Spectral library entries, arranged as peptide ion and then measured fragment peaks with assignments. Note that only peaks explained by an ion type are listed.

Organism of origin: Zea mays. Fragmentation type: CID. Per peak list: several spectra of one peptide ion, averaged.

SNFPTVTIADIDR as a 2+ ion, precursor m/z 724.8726
[202.079, 121] = b2
[321.149, 36] = a3
[349.145, 203] = b3
[399.219, 57] = int PTVT
[403.223, 82] = y3
[518.247, 109] = y4
[530.221, 51] = b5-NH3
[541.789, 59] = y10-H2O^2+
[547.245, 38] = b5
[550.793, 707] = y10^2+
[589.286, 361] = y5
[624.326, 526] = y11^2+
[628.301, 104] = b6-H2O
[646.310, 91] = b6
[702.368, 322] = y6
[715.859, 66] = parent-H2O^2+
[716.357, 95] = parent-H2O^2+ isotope
[803.414, 882] = y7
[902.481, 316] = y8
[1003.527, 360] = y9
[1082.570, 56] = y10-H2O
[1100.580, 999] = y10
[1247.643, 54] = y11
Probability: 99%

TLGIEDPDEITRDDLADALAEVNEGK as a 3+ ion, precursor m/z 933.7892
[187.141, 202] = a2
[272.154, 254] = b3
[273.162, 102] = b3 isotope
[357.241, 400] = a4
[385.238, 422] = b4
[447.210, 193] = y4
[496.266, 121] = b5-H2O
[514.278, 473] = b5
[546.276, 164] = y5
[629.303, 565] = b6
[675.322, 502] = y6
[746.358, 999] = y7
[785.856, 186] = b14^2+
[842.393, 168] = b15^2+
[858.914, 105] = y16^2+
[859.437, 418] = y8
[862.398, 233] = y24^3+
[877.916, 252] = b16^2+
[927.771, 372] = parent-H2O^3+
[930.478, 217] = y9
[970.942, 285] = b18^2+
[1018.981, 144] = b19-NH3^2+
[1027.485, 231] = b19^2+
[1028.973, 58] = y19-NH3^2+
[1045.502, 335] = y10
[1063.002, 159] = b20^2+
[1063.506, 318] = b20^2+ isotope
[1086.010, 465] = y20^2+
[1086.513, 725] = y20^2+ isotope
[1116.539, 155] = y11
[1117.538, 184] = y11 isotope
[1143.525, 357] = y21^2+
[1208.053, 827] = y22^2+
[1229.616, 75] = y12
[1293.098, 804] = y24^2+
Probability: 99%